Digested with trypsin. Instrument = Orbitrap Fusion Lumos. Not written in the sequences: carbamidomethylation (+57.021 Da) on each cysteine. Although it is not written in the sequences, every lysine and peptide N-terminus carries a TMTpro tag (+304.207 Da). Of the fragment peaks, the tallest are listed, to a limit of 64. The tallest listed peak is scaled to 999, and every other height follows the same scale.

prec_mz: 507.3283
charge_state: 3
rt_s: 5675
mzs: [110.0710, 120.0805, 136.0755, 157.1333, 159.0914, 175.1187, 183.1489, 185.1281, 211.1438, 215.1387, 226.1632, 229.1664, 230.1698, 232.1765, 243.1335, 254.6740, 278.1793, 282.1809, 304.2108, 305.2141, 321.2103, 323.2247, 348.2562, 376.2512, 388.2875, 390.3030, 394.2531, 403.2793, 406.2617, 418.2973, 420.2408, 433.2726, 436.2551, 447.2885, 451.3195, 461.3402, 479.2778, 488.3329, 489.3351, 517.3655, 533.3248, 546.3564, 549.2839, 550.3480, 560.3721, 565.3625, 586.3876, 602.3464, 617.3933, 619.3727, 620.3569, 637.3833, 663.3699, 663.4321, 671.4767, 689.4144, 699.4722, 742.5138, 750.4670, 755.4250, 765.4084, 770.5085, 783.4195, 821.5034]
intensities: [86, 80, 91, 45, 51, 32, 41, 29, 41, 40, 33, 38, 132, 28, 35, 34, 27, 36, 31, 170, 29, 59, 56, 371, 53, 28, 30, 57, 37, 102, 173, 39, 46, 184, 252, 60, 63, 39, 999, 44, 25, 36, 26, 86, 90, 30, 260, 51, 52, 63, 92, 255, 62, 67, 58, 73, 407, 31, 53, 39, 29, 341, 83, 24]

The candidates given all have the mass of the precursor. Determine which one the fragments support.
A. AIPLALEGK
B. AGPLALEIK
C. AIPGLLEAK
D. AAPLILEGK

Candidate A, AIPLALEGK. Compare the matched b and y ions: 11 for A, 4 for B, 5 for C and 8 for D.

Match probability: 99%
Fragment matches: internal LA-CO (157.13), internal IP-CO (183.15), internal LA (185.13), internal IP (211.14), internal LE-CO (215.14), y1 2+ (226.16), internal LE (243.13), y2 2+ (254.67), internal PLA (282.18), tag ion (305.21), a1 (348.26), b1 (376.25), y1 (451.32), a2 (461.34), b2 (489.34), b3 (586.39), y3-H2O (619.37), y3-NH3 (620.36), y3 (637.38), a4 (671.48), b4 (699.47), a5 (742.51), y4 (750.47), b5 (770.51), y5 (821.50)